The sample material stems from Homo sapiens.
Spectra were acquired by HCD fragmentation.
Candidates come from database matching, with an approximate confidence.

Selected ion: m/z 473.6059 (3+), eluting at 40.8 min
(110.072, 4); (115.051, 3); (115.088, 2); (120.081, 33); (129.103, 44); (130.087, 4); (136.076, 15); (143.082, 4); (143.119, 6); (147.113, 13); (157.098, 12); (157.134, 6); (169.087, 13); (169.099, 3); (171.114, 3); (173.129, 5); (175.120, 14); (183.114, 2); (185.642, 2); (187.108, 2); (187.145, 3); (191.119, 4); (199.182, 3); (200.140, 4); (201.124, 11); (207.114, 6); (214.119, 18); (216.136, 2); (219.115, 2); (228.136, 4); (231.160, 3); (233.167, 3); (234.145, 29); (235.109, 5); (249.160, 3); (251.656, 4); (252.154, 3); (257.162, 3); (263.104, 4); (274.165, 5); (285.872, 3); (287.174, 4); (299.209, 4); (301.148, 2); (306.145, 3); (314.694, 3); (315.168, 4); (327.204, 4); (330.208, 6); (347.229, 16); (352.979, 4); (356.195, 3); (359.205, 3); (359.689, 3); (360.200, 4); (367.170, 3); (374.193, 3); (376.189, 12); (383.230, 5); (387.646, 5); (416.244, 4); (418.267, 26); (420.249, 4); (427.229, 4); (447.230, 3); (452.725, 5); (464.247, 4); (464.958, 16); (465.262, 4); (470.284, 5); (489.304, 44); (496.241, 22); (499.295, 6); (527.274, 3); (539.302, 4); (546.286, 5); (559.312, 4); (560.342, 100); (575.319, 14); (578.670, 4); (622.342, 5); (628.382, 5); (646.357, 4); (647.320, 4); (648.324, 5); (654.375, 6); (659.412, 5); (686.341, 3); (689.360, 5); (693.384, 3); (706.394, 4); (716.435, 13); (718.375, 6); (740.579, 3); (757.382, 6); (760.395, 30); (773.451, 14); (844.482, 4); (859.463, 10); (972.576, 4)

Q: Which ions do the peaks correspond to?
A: 147.11 y1 +K, 234.15 y2 +S, 347.23 y3 +I, 418.27 y4 +A, 489.30 y5 +A, 560.34 y6 +A, 659.41 y7 +V, 330.21 y7²⁺, 716.44 y8 +G, 773.45 y9 +G, 844.48 y10 +A, 200.14 b2 +AK, 315.17 b3 +D, 575.32 b5 +FL, 646.36 b6 +A, 760.40 b8 +GG, 859.46 b9 +V, 129.10 y1-H2O, 130.09 y1-NH3, 216.14 y2-H2O, 201.12 y4-NH3²⁺, 470.28 y11-H2O²⁺, 183.11 b2-NH3, 287.17 a3, 115.05 int GG, 115.09 int AA-CO, 143.08 int AA, 143.12 int VA-CO, 157.10 int GV, 171.11 int VA, 214.12 int GGV, 228.14 int GVA, 235.11 int DF-CO, 263.10 int DF, 327.20 int AAAI, 376.19 int DFL, 120.08 immonium F

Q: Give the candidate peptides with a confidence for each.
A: AKDFLAGGVAAAISK 0.99

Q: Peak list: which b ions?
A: b2, b3, b5, b6, b8 and b9.

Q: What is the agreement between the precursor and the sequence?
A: The m/z calculates to 473.6049, so the error is +2.1 ppm.

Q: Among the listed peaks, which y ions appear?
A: y1, y2, y3, y4, y5, y6, y7, y8, y9 and y10.